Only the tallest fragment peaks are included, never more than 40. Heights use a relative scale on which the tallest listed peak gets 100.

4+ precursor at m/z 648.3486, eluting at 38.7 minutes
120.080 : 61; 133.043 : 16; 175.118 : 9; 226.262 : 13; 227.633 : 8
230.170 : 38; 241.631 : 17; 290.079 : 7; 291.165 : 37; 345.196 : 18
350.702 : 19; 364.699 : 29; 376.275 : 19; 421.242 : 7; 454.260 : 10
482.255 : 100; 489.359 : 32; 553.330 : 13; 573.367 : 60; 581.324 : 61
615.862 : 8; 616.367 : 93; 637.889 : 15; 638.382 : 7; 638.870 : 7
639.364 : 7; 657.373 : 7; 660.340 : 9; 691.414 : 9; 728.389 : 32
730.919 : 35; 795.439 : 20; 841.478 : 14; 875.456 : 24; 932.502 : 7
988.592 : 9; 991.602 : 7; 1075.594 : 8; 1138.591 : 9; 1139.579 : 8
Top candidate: (tmt)-DHVFLC(cam)EGEEPK(tmt)SDLK(tmt) - firm, 99%
Chemical formula: C106[13C]12H187N24[15N]3O35S
Monoisotopic mass: 2589.3717 Da
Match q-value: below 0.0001
Protein match: Jupiter microtubule associated homolog 2 (JPT2, Q9H910)
Neutral mass: 2589.365 Da
Fragment annotation: 120.080 (immonium F); 133.043 (immonium C(cam)); 230.170 (intact tag); 241.631 (b2^2); 290.079 (internal-C(cam)E); 291.165 (b3^2); 345.196 (b1); 364.699 (b4^2); 376.275 (y1); 421.242 (b5^2); 454.260 (a2); 482.255 (b2); 489.359 (y2); 553.330 (a3); 573.367 (y6^2); 581.324 (b3); 637.889 (y7^2); 657.373 (internal-PK(tmt)SD); 691.414 (y4); 728.389 (b4); 730.919 (y9^2); 795.439 (y10^2); 841.478 (b5); 875.456 (y11^2)

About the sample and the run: The sample analysed here came from Homo sapiens. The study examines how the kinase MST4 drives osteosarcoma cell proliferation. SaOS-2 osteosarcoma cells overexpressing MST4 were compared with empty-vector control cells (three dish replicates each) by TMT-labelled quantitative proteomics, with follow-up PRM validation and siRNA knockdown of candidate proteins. Cleaved with trypsin. Run on Orbitrap Fusion, fragmented with HCD.